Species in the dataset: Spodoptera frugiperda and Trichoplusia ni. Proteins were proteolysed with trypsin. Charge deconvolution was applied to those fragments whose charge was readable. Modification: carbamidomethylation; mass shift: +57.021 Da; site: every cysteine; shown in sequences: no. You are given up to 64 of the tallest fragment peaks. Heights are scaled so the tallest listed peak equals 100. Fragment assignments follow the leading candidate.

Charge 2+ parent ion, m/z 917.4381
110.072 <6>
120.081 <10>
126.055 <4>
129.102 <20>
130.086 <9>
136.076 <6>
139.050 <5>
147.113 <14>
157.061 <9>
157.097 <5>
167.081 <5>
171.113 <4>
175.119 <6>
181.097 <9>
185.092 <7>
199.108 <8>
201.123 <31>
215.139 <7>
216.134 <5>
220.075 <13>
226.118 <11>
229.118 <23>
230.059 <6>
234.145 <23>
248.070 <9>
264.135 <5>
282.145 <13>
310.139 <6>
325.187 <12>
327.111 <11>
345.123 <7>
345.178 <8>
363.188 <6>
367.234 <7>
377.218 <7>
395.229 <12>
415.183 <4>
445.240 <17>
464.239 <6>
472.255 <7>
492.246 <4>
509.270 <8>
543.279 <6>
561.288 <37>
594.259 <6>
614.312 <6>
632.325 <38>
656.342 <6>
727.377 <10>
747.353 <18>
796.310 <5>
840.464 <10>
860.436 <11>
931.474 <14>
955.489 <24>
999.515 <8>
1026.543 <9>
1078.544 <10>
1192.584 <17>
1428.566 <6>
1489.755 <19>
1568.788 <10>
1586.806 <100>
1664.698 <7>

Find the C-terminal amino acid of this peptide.
Lysine, K.

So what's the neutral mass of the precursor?
1832.862 Da, which is the difference m/z − 1.00728 multiplied by 2.

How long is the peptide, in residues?
The peptide is 17 residues long.

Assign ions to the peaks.
F immonium	120.081
y1-H2O	129.102
y1-NH3	130.086
y1	147.113
int SP-CO	157.097
int SP-H2O	167.081
int PT-CO	171.113
int PT-H2O	181.097
int SP	185.092
int PT	199.108
int SI	201.123
y2-H2O	216.134
a2	220.075
int ID	229.118
b2-H2O	230.059
y2	234.145
b2	248.070
int SPP-H2O	264.135
int SPP	282.145
b3-H2O	327.111
b3	345.123
y3-H2O	345.178
y3	363.188
int PPSI	395.229
int PTES	415.183
y4	464.239
int PPSIN	509.270
y5-H2O	543.279
y5	561.288
y6-H2O	614.312
y6	632.325
int PPSINF	656.342
y7	747.353
y8	860.436
y9	931.474
y10	1078.544
y11	1192.584
y14	1489.755
y15-H2O	1568.788
y15	1586.806

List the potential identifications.
CSPPSINFAIDAPTESK
Match probability: 0.99

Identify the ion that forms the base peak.
The peak at m/z 1586.806 comes from y15, that is, the last 15 residues (PPSINFAIDAPTESK), charge 1+.

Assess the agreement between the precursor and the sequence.
The expected m/z is 917.4380, making the error +0.1 ppm.

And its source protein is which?
Uncharacterized protein LOC126910637 (LOC126910637, A0A9R0ETR6, Spodoptera frugiperda), residues 480 to 496 (other genes whose proteins hold it: 1).

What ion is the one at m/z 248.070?
m/z 248.070 is labelled b2, which refers to the first 2 residues (CS), charge 1+.